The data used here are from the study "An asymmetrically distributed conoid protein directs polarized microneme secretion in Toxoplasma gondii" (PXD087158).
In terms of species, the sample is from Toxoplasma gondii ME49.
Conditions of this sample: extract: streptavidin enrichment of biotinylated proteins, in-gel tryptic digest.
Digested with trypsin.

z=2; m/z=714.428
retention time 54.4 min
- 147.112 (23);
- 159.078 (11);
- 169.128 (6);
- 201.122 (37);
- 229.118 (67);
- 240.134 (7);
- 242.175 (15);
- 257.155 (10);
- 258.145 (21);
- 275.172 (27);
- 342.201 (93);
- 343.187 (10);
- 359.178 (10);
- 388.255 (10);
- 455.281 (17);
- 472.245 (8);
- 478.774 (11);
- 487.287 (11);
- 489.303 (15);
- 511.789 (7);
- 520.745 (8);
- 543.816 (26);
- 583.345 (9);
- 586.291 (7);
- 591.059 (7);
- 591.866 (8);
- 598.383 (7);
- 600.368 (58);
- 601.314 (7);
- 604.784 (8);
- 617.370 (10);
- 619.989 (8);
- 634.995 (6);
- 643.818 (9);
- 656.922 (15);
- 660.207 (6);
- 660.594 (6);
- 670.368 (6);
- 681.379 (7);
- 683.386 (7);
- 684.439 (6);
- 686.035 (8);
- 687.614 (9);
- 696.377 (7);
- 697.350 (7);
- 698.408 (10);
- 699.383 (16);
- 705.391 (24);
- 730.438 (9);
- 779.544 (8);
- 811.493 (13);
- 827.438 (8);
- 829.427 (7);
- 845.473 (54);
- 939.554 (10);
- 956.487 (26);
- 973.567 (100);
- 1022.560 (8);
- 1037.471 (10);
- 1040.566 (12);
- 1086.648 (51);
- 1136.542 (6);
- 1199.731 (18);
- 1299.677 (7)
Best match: DILLKDIQTLQK
Match confidence: 99%
Runners-up: none close
Mods: none
Elemental formula: C64H114N16O20
Calculated monoisotopic mass: 1426.8395 Da
Protein match: SWIRM domain-containing protein (TGME49_286920, S8FBF5)
Position in protein: 372-383
Organism: Toxoplasma gondii
Neutral mass: 1426.841 Da
Peaks accounted for:
- 147.112 (23) [y1];
- 159.078 (11) [?];
- 169.128 (6) [?];
- 201.122 (37) [a2];
- 229.118 (67) [b2];
- 240.134 (7) [?];
- 242.175 (15) [?];
- 257.155 (10) [?];
- 258.145 (21) [y2-17];
- 275.172 (27) [y2];
- 342.201 (93) [b3];
- 343.187 (10) [?];
- 359.178 (10) [?];
- 388.255 (10) [y3];
- 455.281 (17) [b4];
- 472.245 (8) [?];
- 478.774 (11) [y8-17(2+)];
- 487.287 (11) [y8(2+)];
- 489.303 (15) [y4];
- 511.789 (7) [b9-18(2+)];
- 520.745 (8) [?];
- 543.816 (26) [?];
- 583.345 (9) [?];
- 586.291 (7) [?];
- 591.059 (7) [?];
- 591.866 (8) [y10-17(2+)];
- 598.383 (7) [?];
- 600.368 (58) [y10(2+)];
- 601.314 (7) [?];
- 604.784 (8) [?];
- 617.370 (10) [y5];
- 619.989 (8) [?];
- 634.995 (6) [?];
- 643.818 (9) [?];
- 656.922 (15) [y11(2+)];
- 660.207 (6) [?];
- 660.594 (6) [?];
- 670.368 (6) [?];
- 681.379 (7) [b6-17];
- 683.386 (7) [?];
- 684.439 (6) [?];
- 686.035 (8) [?];
- 687.614 (9) [?];
- 696.377 (7) [?];
- 697.350 (7) [?];
- 698.408 (10) [b6];
- 699.383 (16) [?];
- 705.391 (24) [?];
- 730.438 (9) [y6];
- 779.544 (8) [?];
- 811.493 (13) [b7];
- 827.438 (8) [?];
- 829.427 (7) [?];
- 845.473 (54) [y7];
- 939.554 (10) [b8];
- 956.487 (26) [?];
- 973.567 (100) [y8];
- 1022.560 (8) [?];
- 1037.471 (10) [?];
- 1040.566 (12) [?];
- 1086.648 (51) [y9];
- 1136.542 (6) [?];
- 1199.731 (18) [y10];
- 1299.677 (7) [?]